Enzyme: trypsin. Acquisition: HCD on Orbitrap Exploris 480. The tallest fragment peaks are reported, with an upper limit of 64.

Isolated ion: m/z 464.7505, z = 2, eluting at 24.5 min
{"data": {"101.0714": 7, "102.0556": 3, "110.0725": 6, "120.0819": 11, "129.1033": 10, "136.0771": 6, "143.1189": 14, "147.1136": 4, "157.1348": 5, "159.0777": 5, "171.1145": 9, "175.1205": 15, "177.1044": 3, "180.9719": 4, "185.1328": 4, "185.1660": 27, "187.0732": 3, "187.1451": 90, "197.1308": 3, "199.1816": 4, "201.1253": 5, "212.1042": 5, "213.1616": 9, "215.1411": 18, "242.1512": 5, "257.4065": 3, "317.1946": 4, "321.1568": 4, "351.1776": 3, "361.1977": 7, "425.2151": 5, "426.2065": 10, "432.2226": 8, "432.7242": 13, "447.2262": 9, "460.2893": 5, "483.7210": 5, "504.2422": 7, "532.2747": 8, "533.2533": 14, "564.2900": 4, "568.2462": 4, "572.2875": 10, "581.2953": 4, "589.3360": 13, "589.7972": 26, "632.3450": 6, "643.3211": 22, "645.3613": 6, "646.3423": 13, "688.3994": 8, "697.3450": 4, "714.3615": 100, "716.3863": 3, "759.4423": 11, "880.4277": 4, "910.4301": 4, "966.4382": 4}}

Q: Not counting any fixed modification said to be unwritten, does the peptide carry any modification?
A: No, none to report.

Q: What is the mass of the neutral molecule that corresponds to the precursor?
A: Result 927.486 Da; calc: (m/z − 1.00728) × 2.

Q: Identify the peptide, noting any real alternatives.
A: TIAAFSYR (0.99)

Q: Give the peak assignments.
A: Imm-F at 120.0819, Imm-Y at 136.0771, y1+ at 175.1205, a2+ at 187.1451, b2-H2O+ at 197.1308, b2+ at 215.1411, y2-NH3+ at 321.1568, y3+ at 425.2151, y4+ at 572.2875, y5+ at 643.3211, y6-NH3+ at 697.3450, y6+ at 714.3615

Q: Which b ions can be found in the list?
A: b2.

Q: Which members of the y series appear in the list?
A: y1, y3, y4, y5 and y6.

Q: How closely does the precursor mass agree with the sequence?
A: Calculated m/z: 464.7480; error: +5.4 ppm.